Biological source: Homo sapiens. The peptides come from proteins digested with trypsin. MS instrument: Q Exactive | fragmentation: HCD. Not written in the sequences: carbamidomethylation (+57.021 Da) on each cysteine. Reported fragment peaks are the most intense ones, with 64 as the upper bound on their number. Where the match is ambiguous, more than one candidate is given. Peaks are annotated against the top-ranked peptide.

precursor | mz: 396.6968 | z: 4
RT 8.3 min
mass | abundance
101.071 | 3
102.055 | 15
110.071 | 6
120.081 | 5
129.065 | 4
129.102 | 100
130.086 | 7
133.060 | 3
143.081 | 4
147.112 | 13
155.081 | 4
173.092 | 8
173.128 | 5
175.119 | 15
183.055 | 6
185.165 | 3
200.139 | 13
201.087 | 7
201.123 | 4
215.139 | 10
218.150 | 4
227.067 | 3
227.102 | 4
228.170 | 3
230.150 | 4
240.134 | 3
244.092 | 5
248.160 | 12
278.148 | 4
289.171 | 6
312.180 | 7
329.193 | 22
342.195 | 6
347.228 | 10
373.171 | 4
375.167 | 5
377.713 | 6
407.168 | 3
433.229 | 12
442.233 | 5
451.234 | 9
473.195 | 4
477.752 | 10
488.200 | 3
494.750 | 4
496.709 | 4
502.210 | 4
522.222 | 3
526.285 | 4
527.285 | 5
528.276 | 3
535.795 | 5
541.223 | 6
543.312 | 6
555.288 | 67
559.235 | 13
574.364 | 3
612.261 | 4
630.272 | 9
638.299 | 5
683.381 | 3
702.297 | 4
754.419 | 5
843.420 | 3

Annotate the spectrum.
m/z 175.119: y1 +R
m/z 329.193: y3 +PG
m/z 555.288: y5 +PE
m/z 278.148: y5^2
m/z 683.381: y6 +K
m/z 342.195: y6^2
m/z 754.419: y7 +A
m/z 377.713: y7^2
m/z 442.233: y8^2 +E
m/z 477.752: y9^2 +A
m/z 373.171: b3 +KED
m/z 502.210: b4 +E
m/z 559.235: b5 +G
m/z 630.272: b6 +A
m/z 433.229: y8-H2O^2
m/z 240.134: b2-H2O
m/z 541.223: b5-H2O
m/z 612.261: b6-H2O
m/z 407.168: b8-NH3^2
m/z 230.150: a2
m/z 102.055: immonium E

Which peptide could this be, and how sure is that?
KEDEGAAEAKPEPGR (high, 99%)

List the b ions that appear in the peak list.
b3, b4, b5 and b6.

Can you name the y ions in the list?
y1, y3, y5, y6, y7, y8 and y9.

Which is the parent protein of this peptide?
Serine/threonine-protein kinase WNK2 (WNK2, Q9Y3S1), residues 153 to 167.